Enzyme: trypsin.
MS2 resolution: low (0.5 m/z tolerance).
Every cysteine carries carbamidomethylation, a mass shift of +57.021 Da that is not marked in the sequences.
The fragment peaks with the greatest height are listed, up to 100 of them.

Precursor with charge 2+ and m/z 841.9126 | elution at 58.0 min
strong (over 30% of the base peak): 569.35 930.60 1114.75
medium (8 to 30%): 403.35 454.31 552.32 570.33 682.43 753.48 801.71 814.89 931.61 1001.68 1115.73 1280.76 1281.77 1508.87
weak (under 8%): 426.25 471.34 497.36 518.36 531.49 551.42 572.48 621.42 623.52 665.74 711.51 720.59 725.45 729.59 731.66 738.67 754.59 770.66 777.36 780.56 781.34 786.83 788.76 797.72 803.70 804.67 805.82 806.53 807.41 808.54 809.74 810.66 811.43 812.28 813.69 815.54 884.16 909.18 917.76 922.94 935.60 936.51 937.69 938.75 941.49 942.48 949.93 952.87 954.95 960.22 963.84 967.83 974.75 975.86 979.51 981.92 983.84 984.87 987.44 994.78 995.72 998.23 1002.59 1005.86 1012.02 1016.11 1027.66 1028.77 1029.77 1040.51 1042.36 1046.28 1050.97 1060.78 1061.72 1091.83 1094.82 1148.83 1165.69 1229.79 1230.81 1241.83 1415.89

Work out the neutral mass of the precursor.
Computed: 1681.811 Da. Method: (m/z − 1.00728) × 2.

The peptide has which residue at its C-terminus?
R (arginine).

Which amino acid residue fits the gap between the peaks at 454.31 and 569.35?
Observed 115.04, residue mass 115.03, matched to aspartate (D).

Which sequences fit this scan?
(-17.03)-QRGEDIAPLMADVER (near certain, 99%)

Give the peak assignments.
403.35,y3
454.31,b4
518.36,y4
551.42,b5-H2O
552.32,b5-NH3
569.35,b5
570.33,b5 isotope
682.43,b6
720.59,y6
753.48,b7
754.59,b7 isotope
815.54,y7-H2O
930.60,y8
931.61,y8 isotope
1001.68,y9
1002.59,y9 isotope
1114.75,y10
1115.73,y10 isotope
1165.69,b11
1229.79,y11
1230.81,y11 isotope
1280.76,b12
1281.77,b12 isotope
1415.89,y13
1508.87,b14

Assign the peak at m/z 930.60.
The peak at m/z 930.60 comes from y8, that is, the last 8 residues (PLMADVER), charge 1+.

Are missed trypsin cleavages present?
Missed cleavages: 1; C-terminal to R2.

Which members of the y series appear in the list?
y3, y4, y6, y8, y9, y10, y11 and y13.